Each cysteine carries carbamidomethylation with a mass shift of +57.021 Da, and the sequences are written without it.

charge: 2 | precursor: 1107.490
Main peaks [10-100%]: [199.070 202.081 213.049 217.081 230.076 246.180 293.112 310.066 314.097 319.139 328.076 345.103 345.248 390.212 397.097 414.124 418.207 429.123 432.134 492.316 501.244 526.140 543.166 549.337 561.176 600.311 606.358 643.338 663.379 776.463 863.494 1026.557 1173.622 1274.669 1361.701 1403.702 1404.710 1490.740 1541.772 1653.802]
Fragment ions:
ion	m/z
internal SE-H2O	199.070
a2	202.081
b2-NH3	213.049
internal SE	217.081
b2	230.076
y2	246.180
internal EY	293.112
internal GGGF	319.139
b3-NH3	328.076
b3	345.103
y3	345.248
b4-H2O	414.124
b4	432.134
y4	492.316
b5-H2O	543.166
y5	549.337
b5	561.176
y6	606.358
y7	663.379
y8	776.463
y9	863.494
y10	1026.557
y11	1173.622
y12	1274.669
y13	1361.701
y14	1490.740
y15	1653.802
ID: NDDSEYESTFYSIGGGFVVK - 0.99
Modifications: none | Molecular formula: C99H140N22O36 | Bond coverage: 17 of 19 | Protein match: L-serine dehydratase (Fjoh_4709, A5FAQ3) | Residues: 136-155 | Measured neutral mass: 2212.965 Da

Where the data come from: Taxonomy: Flavobacterium johnsoniae UW101. Experimental condition: strain: UW101; material: soluble fraction; extract: SDS-PAGE gel bands, trypsin digest. Digestion was done with trypsin. The instrument in this experiment was Orbitrap Fusion Lumos.